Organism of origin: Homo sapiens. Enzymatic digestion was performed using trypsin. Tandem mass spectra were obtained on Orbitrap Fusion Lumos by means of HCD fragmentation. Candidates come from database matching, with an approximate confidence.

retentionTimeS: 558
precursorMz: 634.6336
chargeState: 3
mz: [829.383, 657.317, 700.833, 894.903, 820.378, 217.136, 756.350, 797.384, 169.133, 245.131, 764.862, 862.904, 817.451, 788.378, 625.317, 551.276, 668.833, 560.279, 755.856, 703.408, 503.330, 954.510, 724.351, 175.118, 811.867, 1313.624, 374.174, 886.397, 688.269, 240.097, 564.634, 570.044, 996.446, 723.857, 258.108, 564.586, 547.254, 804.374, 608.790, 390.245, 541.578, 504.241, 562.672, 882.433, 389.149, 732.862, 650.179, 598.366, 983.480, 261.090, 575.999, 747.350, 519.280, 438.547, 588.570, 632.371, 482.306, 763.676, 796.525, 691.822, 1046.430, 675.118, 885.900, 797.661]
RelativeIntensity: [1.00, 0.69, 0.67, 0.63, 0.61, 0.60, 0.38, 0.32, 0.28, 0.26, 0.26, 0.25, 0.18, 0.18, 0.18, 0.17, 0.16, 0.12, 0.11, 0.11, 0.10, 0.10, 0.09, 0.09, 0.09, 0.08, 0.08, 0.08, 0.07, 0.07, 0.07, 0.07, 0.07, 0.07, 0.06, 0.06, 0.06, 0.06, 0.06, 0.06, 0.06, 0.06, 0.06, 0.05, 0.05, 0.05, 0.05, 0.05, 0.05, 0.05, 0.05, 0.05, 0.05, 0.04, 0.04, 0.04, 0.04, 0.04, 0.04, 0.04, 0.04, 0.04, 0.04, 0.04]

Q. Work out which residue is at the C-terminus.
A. R = arginine.

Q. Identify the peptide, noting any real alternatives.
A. IMEQSPDM[Oxidation]HNAEISKR (prob. 99%)

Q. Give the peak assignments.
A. {"175.118": "y1", "217.136": "a2", "240.097": "EQ-H2O internal", "245.131": "b2", "258.108": "EQ internal", "261.090": "ME internal", "374.174": "b3", "389.149": "MEQ internal", "390.245": "y3", "503.330": "y4", "519.280": "y9-CH4SO 2+", "551.276": "y9 2+", "608.790": "y10 2+", "625.317": "y11-CH4SO 2+", "632.371": "y5", "657.317": "y11 2+", "668.833": "y12-CH4SO 2+", "691.822": "y12-H2O 2+", "700.833": "y12 2+", "703.408": "y6", "732.862": "y13-CH4SO 2+", "755.856": "y13-H2O 2+", "756.350": "y13-NH3 2+", "764.862": "y13 2+", "797.384": "y14-CH4SO 2+", "817.451": "y7", "820.378": "y14-H2O 2+", "829.383": "y14 2+", "862.904": "y15-CH4SO 2+", "885.900": "y15-H2O 2+", "886.397": "y15-NH3 2+", "894.903": "y15 2+", "954.510": "y8", "1313.624": "y11"}

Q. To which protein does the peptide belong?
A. Transcription factor SOX-11 (SOX11, P35716), residues 67 to 82; number of other genes with the same peptide: 1.

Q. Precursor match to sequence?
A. Theoretical m/z 634.6330; mass error +1.0 ppm.

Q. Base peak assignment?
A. The signal at m/z 829.383 corresponds to y14 2+, namely the last 14 residues (EQSPDMHNAEISKR), charge 2+.

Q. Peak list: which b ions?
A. b2 and b3.